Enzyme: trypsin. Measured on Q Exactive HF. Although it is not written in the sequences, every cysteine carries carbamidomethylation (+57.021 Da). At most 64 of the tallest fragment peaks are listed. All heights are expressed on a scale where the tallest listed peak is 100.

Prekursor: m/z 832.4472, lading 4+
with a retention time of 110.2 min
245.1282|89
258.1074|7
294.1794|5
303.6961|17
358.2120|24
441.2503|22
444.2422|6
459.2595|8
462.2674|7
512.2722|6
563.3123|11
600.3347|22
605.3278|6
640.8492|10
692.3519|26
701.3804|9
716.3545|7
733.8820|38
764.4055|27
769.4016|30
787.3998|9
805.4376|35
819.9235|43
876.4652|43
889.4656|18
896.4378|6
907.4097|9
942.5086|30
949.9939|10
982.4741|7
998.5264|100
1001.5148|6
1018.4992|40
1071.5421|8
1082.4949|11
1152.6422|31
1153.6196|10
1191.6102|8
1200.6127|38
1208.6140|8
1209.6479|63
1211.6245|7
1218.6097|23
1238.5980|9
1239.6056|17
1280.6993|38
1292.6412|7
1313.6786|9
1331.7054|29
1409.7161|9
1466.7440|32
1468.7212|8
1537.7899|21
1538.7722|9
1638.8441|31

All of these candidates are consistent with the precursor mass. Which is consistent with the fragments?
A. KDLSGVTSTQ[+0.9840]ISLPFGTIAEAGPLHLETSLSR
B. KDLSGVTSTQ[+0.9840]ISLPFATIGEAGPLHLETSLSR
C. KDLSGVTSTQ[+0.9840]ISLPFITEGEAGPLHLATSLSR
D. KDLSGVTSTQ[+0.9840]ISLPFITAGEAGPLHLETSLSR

Candidate D.

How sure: almost certain, 98%
Explained peaks: y4 = 462.2674 | y5 = 563.3123 | y6 = 692.3519 | y7 = 805.4376 | y8 = 942.5086 | y10 = 1152.6422 | y11 = 1209.6479 | y11^2 = 605.3278 | y12 = 1280.6993 | y12^2 = 640.8492 | y13 = 1409.7161 | y14 = 1466.7440 | y14^2 = 733.8820 | y15 = 1537.7899 | y15^2 = 769.4016 | y16 = 1638.8441 | y16^2 = 819.9235 | y17^2 = 876.4652 | y18^2 = 949.9939 | y19^2 = 998.5264 | y25^2 = 1313.6786 | b4 = 444.2422 | b6 = 600.3347 | b7 = 701.3804 | b9 = 889.4656 | b10 = 1018.4992 | b12 = 1218.6097 | b13 = 1331.7054 | y2-NH3 = 245.1282 | y3-NH3 = 358.2120 | b12-H2O = 1200.6127 | internal-AGE = 258.1074 | internal-PFIT = 459.2595